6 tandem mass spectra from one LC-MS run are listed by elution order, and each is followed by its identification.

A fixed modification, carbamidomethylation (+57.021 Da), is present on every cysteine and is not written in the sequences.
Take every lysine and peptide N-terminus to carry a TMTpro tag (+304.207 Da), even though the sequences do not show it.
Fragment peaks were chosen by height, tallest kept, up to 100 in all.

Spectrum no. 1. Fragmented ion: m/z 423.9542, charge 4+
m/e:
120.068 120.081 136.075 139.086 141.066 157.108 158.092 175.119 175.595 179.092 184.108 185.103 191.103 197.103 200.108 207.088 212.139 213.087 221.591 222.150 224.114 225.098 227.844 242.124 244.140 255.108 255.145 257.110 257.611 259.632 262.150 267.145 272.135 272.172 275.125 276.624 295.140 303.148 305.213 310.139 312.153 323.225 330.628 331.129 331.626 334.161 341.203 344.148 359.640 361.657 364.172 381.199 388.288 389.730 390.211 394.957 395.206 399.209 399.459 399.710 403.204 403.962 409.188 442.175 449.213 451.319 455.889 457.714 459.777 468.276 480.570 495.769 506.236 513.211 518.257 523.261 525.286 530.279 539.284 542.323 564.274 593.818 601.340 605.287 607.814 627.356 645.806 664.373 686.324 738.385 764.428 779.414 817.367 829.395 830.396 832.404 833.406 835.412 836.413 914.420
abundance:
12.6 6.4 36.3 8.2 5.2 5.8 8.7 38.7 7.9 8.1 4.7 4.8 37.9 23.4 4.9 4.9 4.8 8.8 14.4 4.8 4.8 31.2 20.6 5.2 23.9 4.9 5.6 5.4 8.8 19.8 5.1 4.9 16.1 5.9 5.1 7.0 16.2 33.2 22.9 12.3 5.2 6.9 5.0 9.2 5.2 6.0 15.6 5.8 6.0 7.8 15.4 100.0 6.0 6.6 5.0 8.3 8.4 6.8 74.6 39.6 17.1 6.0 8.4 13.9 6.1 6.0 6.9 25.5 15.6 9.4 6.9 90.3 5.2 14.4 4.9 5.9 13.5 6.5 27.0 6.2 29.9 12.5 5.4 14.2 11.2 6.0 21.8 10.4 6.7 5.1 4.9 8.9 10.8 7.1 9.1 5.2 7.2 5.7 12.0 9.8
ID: YGRPPDSHHS[+79.9663]R
Confidence in the match: confident
What each peak is: [(136.075, "imm. Y"), (157.108, "y1-H2O"), (158.092, "y1-NH3"), (175.119, "y1"), (191.103, "y3-H3PO4++"), (197.103, "int SH-CO"), (207.088, "int SH-H2O"), (213.087, "int PD"), (225.098, "int SH"), (244.140, "y2-H3PO4"), (259.632, "y4-H3PO4++"), (275.125, "int HH"), (303.148, "y5-H3PO4++"), (305.213, "whole tag"), (310.139, "int PPD"), (341.203, "b3++"), (381.199, "y3-H3PO4"), (389.730, "b4++"), (399.459, "p-H3PO4++++"), (399.710, "p-H3PO4++++ isotope"), (409.188, "y7-H3PO4++"), (457.714, "y8-H3PO4++"), (468.276, "b1"), (495.769, "b6++"), (518.257, "y4-H3PO4"), (530.279, "b7-H2O++"), (539.284, "b7++"), (564.274, "y10-H3PO4++"), (605.287, "y5-H3PO4"), (607.814, "b8++"), (664.373, "b3-NH3"), (817.367, "y7-H3PO4"), (914.420, "y8-H3PO4")]

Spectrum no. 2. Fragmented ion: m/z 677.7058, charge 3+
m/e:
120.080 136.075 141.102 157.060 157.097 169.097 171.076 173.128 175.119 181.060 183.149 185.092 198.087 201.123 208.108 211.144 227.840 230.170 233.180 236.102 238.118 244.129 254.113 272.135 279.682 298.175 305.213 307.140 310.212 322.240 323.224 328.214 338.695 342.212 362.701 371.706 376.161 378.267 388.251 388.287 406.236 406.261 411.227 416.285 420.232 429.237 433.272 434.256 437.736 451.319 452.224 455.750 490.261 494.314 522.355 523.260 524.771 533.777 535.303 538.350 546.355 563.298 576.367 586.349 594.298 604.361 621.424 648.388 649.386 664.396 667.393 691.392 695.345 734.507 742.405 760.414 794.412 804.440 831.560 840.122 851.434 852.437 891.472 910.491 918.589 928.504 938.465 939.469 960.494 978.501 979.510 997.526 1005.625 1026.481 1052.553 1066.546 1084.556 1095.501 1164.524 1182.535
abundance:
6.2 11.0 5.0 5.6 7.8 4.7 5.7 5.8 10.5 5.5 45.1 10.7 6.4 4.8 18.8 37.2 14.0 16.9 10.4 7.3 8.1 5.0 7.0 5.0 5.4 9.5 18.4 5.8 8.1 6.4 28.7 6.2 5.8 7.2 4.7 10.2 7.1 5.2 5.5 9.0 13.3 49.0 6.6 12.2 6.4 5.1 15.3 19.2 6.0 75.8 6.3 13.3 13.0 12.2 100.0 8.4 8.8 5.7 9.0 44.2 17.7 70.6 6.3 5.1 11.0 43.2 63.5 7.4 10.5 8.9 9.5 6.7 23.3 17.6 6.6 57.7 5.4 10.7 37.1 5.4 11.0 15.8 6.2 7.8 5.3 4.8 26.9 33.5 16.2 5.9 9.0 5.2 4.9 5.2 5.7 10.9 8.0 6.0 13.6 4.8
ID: TPTSS[+79.9663]PASSPLVAK
Confidence in the match: confident
What each peak is: [(298.175, "int SPL"), (305.213, "whole tag"), (310.212, "int PLV"), (378.267, "a1"), (406.261, "b1"), (416.285, "y5++"), (451.319, "y1"), (494.314, "y7-H2O++"), (522.355, "y2"), (576.367, "a3"), (586.349, "b3-H2O"), (604.361, "b3"), (621.424, "y3"), (691.392, "b4"), (734.507, "y4"), (760.414, "b5-H3PO4"), (831.560, "y5"), (918.589, "y6"), (928.504, "b7-H3PO4"), (1005.625, "y7"), (1026.481, "b7"), (1095.501, "b8-H2O"), (1182.535, "b9-H2O")]

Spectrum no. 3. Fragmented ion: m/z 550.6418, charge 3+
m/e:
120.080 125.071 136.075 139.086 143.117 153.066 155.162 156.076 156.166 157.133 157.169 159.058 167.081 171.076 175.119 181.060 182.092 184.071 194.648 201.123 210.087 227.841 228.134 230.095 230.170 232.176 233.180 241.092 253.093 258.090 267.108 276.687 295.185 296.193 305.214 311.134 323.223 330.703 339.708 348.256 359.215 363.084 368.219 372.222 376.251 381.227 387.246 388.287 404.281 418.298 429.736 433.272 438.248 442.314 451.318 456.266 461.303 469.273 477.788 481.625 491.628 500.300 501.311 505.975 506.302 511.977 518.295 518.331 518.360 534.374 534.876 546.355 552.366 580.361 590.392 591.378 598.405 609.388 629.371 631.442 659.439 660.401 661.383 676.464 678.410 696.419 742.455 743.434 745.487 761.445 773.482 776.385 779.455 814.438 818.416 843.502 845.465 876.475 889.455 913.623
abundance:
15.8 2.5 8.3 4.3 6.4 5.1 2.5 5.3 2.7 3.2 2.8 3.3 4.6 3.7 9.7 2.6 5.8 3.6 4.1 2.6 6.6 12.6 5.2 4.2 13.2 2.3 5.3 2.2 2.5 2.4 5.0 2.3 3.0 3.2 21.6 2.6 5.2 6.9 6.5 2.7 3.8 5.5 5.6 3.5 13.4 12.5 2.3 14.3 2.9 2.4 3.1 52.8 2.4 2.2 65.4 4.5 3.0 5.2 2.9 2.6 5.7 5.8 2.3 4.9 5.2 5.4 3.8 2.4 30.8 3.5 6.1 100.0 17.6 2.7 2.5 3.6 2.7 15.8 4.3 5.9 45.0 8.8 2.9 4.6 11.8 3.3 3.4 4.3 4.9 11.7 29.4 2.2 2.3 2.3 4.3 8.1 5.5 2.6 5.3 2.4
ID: AGLLNTS[+79.9663]GTK
Confidence in the match: fairly confident
Alternatives: AGLLNT[+79.9663]SGTK (doubtful)
Localization is not certain.
What each peak is for the first candidate: [(228.134, "int LN"), (276.687, "y2++"), (296.193, "y3-H2O++"), (305.214, "whole tag"), (339.708, "y4-H3PO4++"), (348.256, "a1"), (376.251, "b1"), (433.272, "b2"), (451.318, "y1"), (518.360, "a3"), (546.355, "b3"), (552.366, "y2"), (591.378, "y3-H2O"), (609.388, "y3"), (631.442, "a4"), (659.439, "b4"), (678.410, "y4-H3PO4"), (745.487, "a5"), (773.482, "b5"), (776.385, "y4"), (779.455, "y5-H3PO4")]

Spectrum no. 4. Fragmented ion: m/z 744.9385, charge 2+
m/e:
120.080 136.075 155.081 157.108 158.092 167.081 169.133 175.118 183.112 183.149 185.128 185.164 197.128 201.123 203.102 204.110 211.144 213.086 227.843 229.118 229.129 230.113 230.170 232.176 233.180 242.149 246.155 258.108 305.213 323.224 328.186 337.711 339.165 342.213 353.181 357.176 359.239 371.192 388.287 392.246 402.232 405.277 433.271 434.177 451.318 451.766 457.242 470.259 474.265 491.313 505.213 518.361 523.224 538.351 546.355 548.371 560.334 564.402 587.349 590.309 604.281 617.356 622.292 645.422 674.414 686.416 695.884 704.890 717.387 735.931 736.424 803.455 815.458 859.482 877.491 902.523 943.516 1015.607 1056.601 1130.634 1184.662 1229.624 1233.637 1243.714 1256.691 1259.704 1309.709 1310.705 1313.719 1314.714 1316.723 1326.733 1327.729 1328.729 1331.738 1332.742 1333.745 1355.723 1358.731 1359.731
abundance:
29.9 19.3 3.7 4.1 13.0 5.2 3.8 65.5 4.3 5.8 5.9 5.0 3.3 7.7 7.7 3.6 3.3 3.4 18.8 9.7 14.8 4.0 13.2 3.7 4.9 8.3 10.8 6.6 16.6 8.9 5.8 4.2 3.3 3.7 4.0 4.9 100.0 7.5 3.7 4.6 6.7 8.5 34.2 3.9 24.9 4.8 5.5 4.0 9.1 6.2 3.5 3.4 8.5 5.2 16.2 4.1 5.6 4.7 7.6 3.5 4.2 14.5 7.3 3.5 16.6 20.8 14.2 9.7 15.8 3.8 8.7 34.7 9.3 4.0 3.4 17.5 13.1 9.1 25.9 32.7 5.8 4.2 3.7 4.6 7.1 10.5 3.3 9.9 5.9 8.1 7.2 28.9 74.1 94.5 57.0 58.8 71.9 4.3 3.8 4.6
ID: QLQEVLDIAR
Confidence in the match: confident
What each peak is: [(157.108, "y1-H2O"), (158.092, "y1-NH3"), (175.118, "y1"), (229.129, "y2-NH3"), (246.155, "y2"), (305.213, "whole tag"), (328.186, "int VLD"), (339.165, "int QEV-H2O"), (342.213, "y3-NH3"), (353.181, "int LQE-H2O"), (357.176, "int QEV"), (359.239, "y3"), (371.192, "int LQE"), (405.277, "a1"), (433.271, "b1"), (457.242, "y4-NH3"), (470.259, "int LQEV"), (474.265, "y4"), (518.361, "a2"), (546.355, "b2"), (587.349, "y5"), (674.414, "b3"), (686.416, "y6"), (735.931, "p-H2O++"), (736.424, "p-NH3++"), (803.455, "b4"), (815.458, "y7"), (902.523, "b5"), (943.516, "y8"), (1015.607, "b6"), (1056.601, "y9"), (1130.634, "b7"), (1243.714, "b8")]

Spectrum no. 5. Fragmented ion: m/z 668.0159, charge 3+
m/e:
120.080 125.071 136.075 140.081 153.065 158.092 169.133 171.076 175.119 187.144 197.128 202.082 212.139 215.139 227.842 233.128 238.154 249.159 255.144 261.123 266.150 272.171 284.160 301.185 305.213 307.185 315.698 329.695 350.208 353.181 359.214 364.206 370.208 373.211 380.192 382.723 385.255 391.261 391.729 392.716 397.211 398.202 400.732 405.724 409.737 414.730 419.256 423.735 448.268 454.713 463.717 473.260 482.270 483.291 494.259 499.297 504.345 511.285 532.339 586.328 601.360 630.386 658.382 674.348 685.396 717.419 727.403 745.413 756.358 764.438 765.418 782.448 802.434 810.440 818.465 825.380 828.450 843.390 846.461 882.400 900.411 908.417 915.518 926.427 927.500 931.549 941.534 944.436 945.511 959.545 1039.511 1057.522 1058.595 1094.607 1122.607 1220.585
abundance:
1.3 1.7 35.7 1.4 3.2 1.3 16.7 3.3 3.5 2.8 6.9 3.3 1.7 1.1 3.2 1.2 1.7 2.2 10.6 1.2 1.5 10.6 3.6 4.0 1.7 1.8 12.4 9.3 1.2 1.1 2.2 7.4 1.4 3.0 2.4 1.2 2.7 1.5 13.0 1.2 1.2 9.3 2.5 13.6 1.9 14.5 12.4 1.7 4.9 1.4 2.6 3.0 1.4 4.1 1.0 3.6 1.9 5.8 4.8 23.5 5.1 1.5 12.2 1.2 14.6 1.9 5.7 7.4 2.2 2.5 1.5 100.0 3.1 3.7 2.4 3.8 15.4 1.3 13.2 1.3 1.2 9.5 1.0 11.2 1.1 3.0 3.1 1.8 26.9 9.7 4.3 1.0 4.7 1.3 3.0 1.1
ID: NLS[+79.9663]GSTLYPVSNIPR
Confidence in the match: confident
What each peak is: [(136.075, "imm. Y"), (158.092, "y1-NH3"), (169.133, "int PV-CO"), (175.119, "y1"), (187.144, "int TL-CO"), (197.128, "int PV"), (202.082, "int SN"), (215.139, "int TL"), (233.128, "int YP-CO"), (255.144, "y2-NH3"), (261.123, "int YP"), (266.150, "int PVS-H2O"), (272.171, "y2"), (284.160, "int PVS"), (305.213, "whole tag"), (382.723, "y7-H2O++"), (385.255, "y3"), (391.261, "a1"), (391.729, "y7++"), (398.202, "int PVSN"), (419.256, "b1"), (473.260, "y8++"), (482.270, "y4-NH3"), (499.297, "y4"), (504.345, "a2"), (511.285, "int PVSNI"), (532.339, "b2"), (586.328, "y5"), (601.360, "b3-H3PO4"), (658.382, "b4-H3PO4"), (685.396, "y6"), (745.413, "b5-H3PO4"), (756.358, "b4"), (764.438, "y7-H2O"), (765.418, "y7-NH3"), (782.448, "y7"), (825.380, "b5-H2O"), (843.390, "b5"), (846.461, "b6-H3PO4"), (926.427, "b6-H2O"), (927.500, "y8-H2O"), (944.436, "b6"), (945.511, "y8"), (959.545, "b7-H3PO4"), (1039.511, "b7-H2O"), (1057.522, "b7"), (1058.595, "y9"), (1122.607, "b8-H3PO4"), (1220.585, "b8")]

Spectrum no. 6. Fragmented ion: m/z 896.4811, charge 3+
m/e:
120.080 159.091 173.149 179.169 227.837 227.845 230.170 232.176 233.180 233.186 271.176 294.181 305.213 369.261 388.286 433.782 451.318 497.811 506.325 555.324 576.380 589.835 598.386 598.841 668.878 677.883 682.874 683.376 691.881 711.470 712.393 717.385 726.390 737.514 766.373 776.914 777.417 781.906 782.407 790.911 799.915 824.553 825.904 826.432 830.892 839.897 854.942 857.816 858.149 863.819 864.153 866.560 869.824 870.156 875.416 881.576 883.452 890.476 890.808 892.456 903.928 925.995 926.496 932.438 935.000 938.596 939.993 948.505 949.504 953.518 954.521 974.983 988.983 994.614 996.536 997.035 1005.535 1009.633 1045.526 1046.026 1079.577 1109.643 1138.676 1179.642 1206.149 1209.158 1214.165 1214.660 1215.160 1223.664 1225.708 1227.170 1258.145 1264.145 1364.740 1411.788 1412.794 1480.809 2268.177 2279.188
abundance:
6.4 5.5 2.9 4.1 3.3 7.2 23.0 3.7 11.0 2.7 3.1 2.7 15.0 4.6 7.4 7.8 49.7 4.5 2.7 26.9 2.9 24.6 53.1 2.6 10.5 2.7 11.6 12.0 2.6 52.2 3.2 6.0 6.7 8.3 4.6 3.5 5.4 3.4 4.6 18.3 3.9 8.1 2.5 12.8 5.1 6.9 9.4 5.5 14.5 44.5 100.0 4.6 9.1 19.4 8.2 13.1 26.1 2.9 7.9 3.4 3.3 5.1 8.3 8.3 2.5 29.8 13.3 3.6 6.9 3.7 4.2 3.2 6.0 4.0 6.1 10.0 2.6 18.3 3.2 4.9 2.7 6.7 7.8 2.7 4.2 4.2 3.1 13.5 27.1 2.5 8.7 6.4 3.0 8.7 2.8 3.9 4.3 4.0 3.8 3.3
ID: KEQDS[+79.9663]WSEAGGILFK
Confidence in the match: confident
What each peak is: [(120.080, "imm. F"), (159.091, "imm. W"), (305.213, "whole tag"), (369.261, "b1++"), (433.782, "b2++"), (451.318, "y1"), (497.811, "b3++"), (555.324, "b4++"), (589.835, "b5-H3PO4++"), (598.386, "y2"), (682.874, "b6-H3PO4++"), (683.376, "b6-H3PO4++ isotope"), (711.470, "y3"), (726.390, "b7-H3PO4++"), (737.514, "b1"), (766.373, "b7-H2O++"), (790.911, "b8-H3PO4++"), (824.553, "y4"), (826.432, "b9-H3PO4++"), (830.892, "b8-H2O++"), (839.897, "b8++"), (854.942, "b10-H3PO4++"), (863.819, "p-H3PO4+++"), (864.153, "p-H3PO4+++ isotope"), (866.560, "b2"), (875.416, "b9++"), (881.576, "y5"), (883.452, "b11-H3PO4++"), (890.476, "p-H2O+++"), (890.808, "p-NH3+++"), (903.928, "b10++"), (932.438, "b11++"), (938.596, "y6"), (939.993, "b12-H3PO4++"), (988.983, "b12++"), (994.614, "b3"), (996.536, "b13-H3PO4++"), (997.035, "b13-H3PO4++ isotope"), (1009.633, "y7"), (1045.526, "b13++"), (1046.026, "b13++ isotope"), (1109.643, "b4"), (1138.676, "y8"), (1225.708, "y9"), (1364.740, "b6-H3PO4"), (1411.788, "y10"), (1412.794, "y10 isotope"), (1480.809, "y11-H3PO4")]

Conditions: The sample under study is from Homo sapiens. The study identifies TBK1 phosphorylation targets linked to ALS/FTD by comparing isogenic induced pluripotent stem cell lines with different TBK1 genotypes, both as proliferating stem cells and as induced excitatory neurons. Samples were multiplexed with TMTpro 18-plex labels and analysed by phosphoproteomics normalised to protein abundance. Sample details: method: TMTpro 18-plex, Orbitrap HCD MS2. The proteins had been digested by trypsin. The data were collected using HCD fragmentation.